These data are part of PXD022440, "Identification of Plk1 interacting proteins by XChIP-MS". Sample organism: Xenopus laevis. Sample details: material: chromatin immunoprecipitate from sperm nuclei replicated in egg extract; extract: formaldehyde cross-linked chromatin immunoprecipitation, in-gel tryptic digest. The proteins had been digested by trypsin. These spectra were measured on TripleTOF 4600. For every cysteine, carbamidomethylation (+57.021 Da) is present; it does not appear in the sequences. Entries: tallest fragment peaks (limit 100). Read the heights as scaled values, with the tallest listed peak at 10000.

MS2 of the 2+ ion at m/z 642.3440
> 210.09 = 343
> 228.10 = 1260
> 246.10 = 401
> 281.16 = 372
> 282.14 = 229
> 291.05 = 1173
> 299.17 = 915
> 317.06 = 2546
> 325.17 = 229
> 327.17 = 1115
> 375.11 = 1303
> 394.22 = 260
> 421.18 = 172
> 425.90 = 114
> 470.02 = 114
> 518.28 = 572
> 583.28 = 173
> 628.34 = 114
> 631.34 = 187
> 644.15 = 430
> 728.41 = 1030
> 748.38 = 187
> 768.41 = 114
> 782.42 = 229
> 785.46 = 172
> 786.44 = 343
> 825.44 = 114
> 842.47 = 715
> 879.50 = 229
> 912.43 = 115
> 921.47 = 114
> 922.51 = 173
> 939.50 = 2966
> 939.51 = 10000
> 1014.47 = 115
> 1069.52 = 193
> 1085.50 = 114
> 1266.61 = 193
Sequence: GSTVPGGPIGGQTR
Estimated confidence: tentative
Also possible: none
Precursor neutral mass: 1282.673 Da
Ion assignments: y10 (939.50); b3-H2O (228.10); b4-H2O (327.17); y7 (728.41); y8-NH3 (768.41)